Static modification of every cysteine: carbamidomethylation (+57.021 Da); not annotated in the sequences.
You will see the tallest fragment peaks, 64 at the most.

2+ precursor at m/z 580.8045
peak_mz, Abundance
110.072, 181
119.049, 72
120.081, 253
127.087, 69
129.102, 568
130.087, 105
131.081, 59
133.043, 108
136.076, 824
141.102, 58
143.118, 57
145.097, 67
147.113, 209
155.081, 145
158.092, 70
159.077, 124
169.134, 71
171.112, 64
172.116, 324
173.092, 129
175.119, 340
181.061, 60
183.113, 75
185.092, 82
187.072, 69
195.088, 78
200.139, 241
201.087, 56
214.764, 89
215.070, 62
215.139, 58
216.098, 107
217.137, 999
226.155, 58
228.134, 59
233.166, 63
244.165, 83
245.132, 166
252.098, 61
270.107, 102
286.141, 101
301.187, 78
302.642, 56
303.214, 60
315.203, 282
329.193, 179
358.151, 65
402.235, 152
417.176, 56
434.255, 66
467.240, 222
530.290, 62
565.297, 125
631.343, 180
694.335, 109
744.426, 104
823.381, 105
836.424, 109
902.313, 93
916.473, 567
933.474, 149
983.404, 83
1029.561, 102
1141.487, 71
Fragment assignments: 147.113 is y1, 315.203 is y3, 402.235 is y4, 530.290 is y5, 631.343 is y6, 744.426 is y7, 916.473 is y9, 1029.561 is y10, 245.132 is b2, 417.176 is b4, 129.102 is y1-H2O, 130.087 is y1-NH3, 200.139 is y2-H2O, 217.137 is a2, 286.141 is internal LGD
Assignment: MLGDITQSPAK, probability 99%
Modifications: none; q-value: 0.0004; Protein: Carboxypeptidase (LOC100837185, I1I9I9); Taxon: Brachypodium distachyon; Measured neutral mass: 1159.594 Da

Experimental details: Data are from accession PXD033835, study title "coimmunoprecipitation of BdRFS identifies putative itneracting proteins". Source organism: Brachypodium distachyon. The sample: material: leaf; health: healthy; extract: co-immunoprecipitation eluate, in-gel trypsin digest. Digestion was done with trypsin. Acquisition details: instrument Q Exactive HF, fragmentation HCD.